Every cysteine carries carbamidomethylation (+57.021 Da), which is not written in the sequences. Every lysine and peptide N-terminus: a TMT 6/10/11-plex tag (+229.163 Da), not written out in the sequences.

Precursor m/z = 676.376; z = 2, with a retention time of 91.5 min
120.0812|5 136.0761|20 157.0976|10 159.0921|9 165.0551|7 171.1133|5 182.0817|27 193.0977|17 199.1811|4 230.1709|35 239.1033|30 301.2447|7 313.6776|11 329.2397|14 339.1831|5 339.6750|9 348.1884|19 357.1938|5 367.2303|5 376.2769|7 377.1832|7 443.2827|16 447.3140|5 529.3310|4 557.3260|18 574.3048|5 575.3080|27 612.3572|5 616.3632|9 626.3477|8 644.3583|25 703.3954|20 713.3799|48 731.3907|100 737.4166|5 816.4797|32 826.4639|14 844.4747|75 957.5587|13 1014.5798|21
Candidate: VNNSSLIGVGY
Match confidence: high, 99%
Mods: only the fixed ones
Theoretical neutral mass: 1350.7346 Da
Measured neutral mass: 1350.737 Da
Residues whose order the peaks leave open: none
Labelled peaks: b5 (731.3907), b6 (844.4747), b5-H2O (713.3799), whole tag (230.1709), a6 (816.4797), y2 (239.1033), y1 (182.0817), b4 (644.3583), b8 (1014.5798), a5 (703.3954), imm Y (136.0761), b3 (557.3260), b2 (443.2827), b1 (329.2397), b6-H2O (826.4639), b7 (957.5587), internal GV (157.0976), a4 (616.3632), b4-H2O (626.3477), a1 (301.2447), y4-H2O (377.1832), internal IG (171.1133), a3 (529.3310)

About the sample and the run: Source organism: Mus musculus. Recorded for this sample: material: spinal cord, Triton X-100 insoluble fraction; extract: 0.5% Triton X-100 insoluble fraction. The digestion used trypsin. These spectra were measured on Orbitrap Fusion Lumos.